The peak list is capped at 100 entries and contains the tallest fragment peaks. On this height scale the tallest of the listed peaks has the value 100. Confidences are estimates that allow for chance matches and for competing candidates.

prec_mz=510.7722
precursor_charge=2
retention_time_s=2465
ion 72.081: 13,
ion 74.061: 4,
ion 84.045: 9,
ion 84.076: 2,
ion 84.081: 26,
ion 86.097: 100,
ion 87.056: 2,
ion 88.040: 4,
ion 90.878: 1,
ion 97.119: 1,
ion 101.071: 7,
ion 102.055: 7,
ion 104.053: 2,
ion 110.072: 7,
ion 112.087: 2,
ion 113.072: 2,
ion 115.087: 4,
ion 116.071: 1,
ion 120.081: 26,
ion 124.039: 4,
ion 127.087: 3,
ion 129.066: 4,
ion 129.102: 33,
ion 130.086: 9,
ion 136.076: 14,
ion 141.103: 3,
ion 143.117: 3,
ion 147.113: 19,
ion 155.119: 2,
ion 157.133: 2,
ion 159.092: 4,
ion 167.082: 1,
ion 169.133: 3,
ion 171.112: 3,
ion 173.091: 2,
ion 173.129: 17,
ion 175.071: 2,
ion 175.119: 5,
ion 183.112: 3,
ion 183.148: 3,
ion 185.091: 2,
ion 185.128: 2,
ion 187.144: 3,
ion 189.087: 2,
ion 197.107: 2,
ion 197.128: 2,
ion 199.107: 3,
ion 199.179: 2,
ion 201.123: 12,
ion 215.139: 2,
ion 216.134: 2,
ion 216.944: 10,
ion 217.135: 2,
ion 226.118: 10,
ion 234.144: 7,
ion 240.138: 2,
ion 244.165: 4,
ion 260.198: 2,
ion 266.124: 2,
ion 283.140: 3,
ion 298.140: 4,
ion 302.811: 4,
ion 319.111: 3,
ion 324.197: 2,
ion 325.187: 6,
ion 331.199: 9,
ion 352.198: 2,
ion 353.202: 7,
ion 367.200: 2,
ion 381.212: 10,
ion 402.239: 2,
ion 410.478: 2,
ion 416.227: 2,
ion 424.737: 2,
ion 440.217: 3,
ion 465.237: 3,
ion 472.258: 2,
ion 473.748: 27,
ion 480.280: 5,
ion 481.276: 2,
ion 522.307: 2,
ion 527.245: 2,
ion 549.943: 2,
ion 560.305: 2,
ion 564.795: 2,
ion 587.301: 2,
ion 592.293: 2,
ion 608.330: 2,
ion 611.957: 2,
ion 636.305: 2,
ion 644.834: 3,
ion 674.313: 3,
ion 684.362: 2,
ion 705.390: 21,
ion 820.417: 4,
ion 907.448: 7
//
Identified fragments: y1 = 147.113; y2 = 234.144; y3 = 381.212; y4 = 480.280; y6 = 705.390; y6 2+ = 353.202; y7 = 820.417; y8 = 907.448; b2 = 201.123; y1-H2O = 129.102; y1-NH3 = 130.086; y2-H2O = 216.134; b2-H2O = 183.112; b3-H2O = 298.140; a2 = 173.129; int(PQ) = 226.118; int(PQV) = 325.187; imm V = 72.081; imm Q-NH3 = 84.045; imm K-NH3 = 84.081; imm L/I = 86.097; imm D = 88.040; imm Q = 101.071; imm F = 120.081
Proposed peptide: ISDPQVFSK (prob. 0.99)
Chemical formula: C46H73N11O15
Precursor error: +1.1 ppm
Intensity explained: 61%
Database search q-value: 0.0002
Protein: Filamin A-interacting protein 1-like (Filip1l, Q6P6L0)
Location: 788-796
Organism: Mus musculus
Stretches of unproven order: P4-Q5

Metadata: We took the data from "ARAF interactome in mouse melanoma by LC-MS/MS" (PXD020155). Derived from Mus musculus. Conditions of this sample: strain: NRAS-mutated mouse melanoma cells; material: cultured melanoma cells; medium: HAM F-12 with 10% fetal bovine serum; extract: anti-ARAF immunoprecipitation, on-bead tryptic digest. Protease for the digest: trypsin. The measurements used Q Exactive HF-X as the mass spectrometer and HCD for fragmentation.